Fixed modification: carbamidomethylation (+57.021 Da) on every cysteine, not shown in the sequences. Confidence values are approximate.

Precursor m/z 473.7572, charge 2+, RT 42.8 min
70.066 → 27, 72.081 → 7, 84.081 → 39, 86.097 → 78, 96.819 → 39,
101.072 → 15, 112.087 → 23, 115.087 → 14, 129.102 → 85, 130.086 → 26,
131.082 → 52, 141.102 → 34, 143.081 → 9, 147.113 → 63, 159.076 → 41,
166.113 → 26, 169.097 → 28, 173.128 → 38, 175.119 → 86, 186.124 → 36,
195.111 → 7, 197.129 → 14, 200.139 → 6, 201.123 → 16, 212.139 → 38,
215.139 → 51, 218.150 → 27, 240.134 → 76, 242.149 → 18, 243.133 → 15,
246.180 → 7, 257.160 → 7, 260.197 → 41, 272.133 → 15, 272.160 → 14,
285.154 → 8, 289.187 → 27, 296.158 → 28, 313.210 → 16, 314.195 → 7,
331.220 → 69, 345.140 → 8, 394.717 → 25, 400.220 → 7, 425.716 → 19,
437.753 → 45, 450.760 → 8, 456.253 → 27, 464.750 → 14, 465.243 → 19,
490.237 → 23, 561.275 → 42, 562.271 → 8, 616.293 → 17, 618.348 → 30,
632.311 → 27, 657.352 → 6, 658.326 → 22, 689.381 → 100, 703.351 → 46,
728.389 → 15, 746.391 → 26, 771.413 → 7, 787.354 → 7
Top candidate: SALQTDRR (prob. 98%)
Modifications: none
Formula: C37H67N15O14
Calculated monoisotopic mass: 945.4992 Da
Backbone bonds with an ion: 5 of 7
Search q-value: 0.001
Neutral mass: 945.500 Da
Residues whose order the peaks leave open: S1-A2, T5-D6
Assignments:
70.066 → 27 = unassigned, 72.081 → 7 = unassigned, 84.081 → 39 = unassigned, 86.097 → 78 = immonium L/I, 96.819 → 39 = unassigned,
101.072 → 15 = immonium Q, 112.087 → 23 = immonium R-17, 115.087 → 14 = unassigned, 129.102 → 85 = unassigned, 130.086 → 26 = unassigned,
131.082 → 52 = a2, 141.102 → 34 = unassigned, 143.081 → 9 = unassigned, 147.113 → 63 = unassigned, 159.076 → 41 = b2,
166.113 → 26 = unassigned, 169.097 → 28 = unassigned, 173.128 → 38 = unassigned, 175.119 → 86 = y1, 186.124 → 36 = unassigned,
195.111 → 7 = unassigned, 197.129 → 14 = unassigned, 200.139 → 6 = unassigned, 201.123 → 16 = unassigned, 212.139 → 38 = unassigned,
215.139 → 51 = unassigned, 218.150 → 27 = unassigned, 240.134 → 76 = unassigned, 242.149 → 18 = unassigned, 243.133 → 15 = unassigned,
246.180 → 7 = unassigned, 257.160 → 7 = unassigned, 260.197 → 41 = unassigned, 272.133 → 15 = unassigned, 272.160 → 14 = b3,
285.154 → 8 = unassigned, 289.187 → 27 = unassigned, 296.158 → 28 = unassigned, 313.210 → 16 = y2-18, 314.195 → 7 = y2-17,
331.220 → 69 = y2, 345.140 → 8 = int(QTD), 394.717 → 25 = unassigned, 400.220 → 7 = b4, 425.716 → 19 = unassigned,
437.753 → 45 = unassigned, 450.760 → 8 = unassigned, 456.253 → 27 = unassigned, 464.750 → 14 = parent-18^2, 465.243 → 19 = parent-17^2,
490.237 → 23 = unassigned, 561.275 → 42 = unassigned, 562.271 → 8 = unassigned, 616.293 → 17 = b6, 618.348 → 30 = unassigned,
632.311 → 27 = unassigned, 657.352 → 6 = unassigned, 658.326 → 22 = y5-17, 689.381 → 100 = unassigned, 703.351 → 46 = unassigned,
728.389 → 15 = unassigned, 746.391 → 26 = unassigned, 771.413 → 7 = y6-17, 787.354 → 7 = unassigned
Probable co-eluting peptide: EIAAANNSR (2+), giving 243.133 [b2]; 490.237 [y4]; 561.275 [y5]; 632.311 [y6]; 703.351 [y7]

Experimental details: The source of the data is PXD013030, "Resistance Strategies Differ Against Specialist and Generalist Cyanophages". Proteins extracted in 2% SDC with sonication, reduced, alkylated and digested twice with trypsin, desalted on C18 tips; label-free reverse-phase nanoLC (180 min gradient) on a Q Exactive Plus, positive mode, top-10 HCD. Cleavage enzyme: trypsin. The method of fragmentation was HCD.